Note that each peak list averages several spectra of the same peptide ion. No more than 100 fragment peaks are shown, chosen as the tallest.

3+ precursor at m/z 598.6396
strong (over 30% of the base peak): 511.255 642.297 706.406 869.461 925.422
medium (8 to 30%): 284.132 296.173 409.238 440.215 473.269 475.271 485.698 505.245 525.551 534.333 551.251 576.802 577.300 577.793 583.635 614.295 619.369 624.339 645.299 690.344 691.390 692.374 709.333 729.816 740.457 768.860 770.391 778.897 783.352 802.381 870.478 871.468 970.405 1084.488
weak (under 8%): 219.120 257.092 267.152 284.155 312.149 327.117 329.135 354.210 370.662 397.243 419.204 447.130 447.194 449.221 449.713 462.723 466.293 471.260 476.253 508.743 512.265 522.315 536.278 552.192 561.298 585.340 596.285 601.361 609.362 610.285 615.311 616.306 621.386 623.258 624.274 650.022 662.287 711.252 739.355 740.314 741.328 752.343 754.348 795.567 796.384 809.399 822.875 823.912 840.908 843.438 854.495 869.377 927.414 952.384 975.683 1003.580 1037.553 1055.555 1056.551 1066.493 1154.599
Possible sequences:
1. QRPEMPWYSPLVYK | 99%
PTMs: none
Formula: C85H124N20O21S
Calculated monoisotopic mass: 1792.8971 Da
Order not shown by the fragments: Q1-E4, V12-K14
Labelled peaks: 267.152 = b(2)-18 | 354.210 = a(3) | 397.243 = int SPLV | 409.238 = y(3) | 447.194 = int PWY | 473.269 = int PLVY | 511.255 = b(4) | 512.265 = b(4) isotope | 522.315 = y(4) | 576.802 = y(9)^2 | 577.300 = y(9)^2 isotope | 577.793 = y(9)^2 2nd isotope | 614.295 = a(5) | 619.369 = y(5) | 624.274 = b(5)-18 | 642.297 = b(5) | 706.406 = y(6) | 739.355 = b(6) | 869.461 = y(7) | 870.478 = y(7) isotope | 871.468 = y(7) 2nd isotope | 925.422 = b(7) | 1037.553 = y(8)-18 | 1055.555 = y(8)

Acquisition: Sample: Zea mays. For these spectra the fragmentation method was CID.